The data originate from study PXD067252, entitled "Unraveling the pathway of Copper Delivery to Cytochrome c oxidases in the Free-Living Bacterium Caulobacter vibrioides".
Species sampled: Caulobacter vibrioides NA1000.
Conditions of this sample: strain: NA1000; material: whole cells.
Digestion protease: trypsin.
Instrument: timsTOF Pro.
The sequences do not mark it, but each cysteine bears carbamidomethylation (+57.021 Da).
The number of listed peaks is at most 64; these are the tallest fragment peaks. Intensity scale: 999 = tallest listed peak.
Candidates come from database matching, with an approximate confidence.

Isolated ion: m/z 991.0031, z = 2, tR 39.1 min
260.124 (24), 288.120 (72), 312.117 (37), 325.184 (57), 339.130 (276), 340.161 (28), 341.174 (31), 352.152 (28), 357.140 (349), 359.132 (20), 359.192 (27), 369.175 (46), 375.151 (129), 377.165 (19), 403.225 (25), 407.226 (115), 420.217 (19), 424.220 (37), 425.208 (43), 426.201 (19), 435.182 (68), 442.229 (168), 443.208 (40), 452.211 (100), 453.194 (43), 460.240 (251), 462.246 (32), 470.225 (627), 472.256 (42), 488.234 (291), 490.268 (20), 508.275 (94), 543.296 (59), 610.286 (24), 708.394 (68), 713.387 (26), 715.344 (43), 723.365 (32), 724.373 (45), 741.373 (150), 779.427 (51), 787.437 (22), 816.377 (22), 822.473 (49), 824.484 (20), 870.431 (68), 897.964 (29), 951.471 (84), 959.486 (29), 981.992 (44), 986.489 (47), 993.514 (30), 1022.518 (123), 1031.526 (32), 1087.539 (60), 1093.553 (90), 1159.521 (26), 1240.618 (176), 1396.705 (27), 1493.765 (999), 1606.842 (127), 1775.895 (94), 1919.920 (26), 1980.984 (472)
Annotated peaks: {"260.124": "a3", "288.120": "b3", "357.140": "b4-H2O", "375.151": "b4", "407.226": "y3", "460.240": "a5", "470.225": "b5-H2O", "472.256": "int(PGVFA)", "488.234": "b5", "490.268": "y4-H2O", "508.275": "y4", "708.394": "y6", "723.365": "b8-H2O", "741.373": "b8", "779.427": "y7", "870.431": "b9-H2O", "897.964": "y18++", "951.471": "y9", "959.486": "b10", "981.992": "p-H2O++", "1022.518": "y10", "1087.539": "b12", "1093.553": "y11", "1240.618": "y12", "1396.705": "y14", "1493.765": "y15", "1606.842": "y16", "1980.984": "p"}
Peptide call: GETSIPGVFAAGDATVTPYK
Confidence: almost certain, 99%
Monoisotopic mass: 1979.9840 Da | Cleavages seen: 14 of 19 | Source protein: Thioredoxin reductase (CCNA_03013, A0A0H3CAI8) | Taxon: Caulobacter vibrioides | Measured neutral mass: 1979.992 Da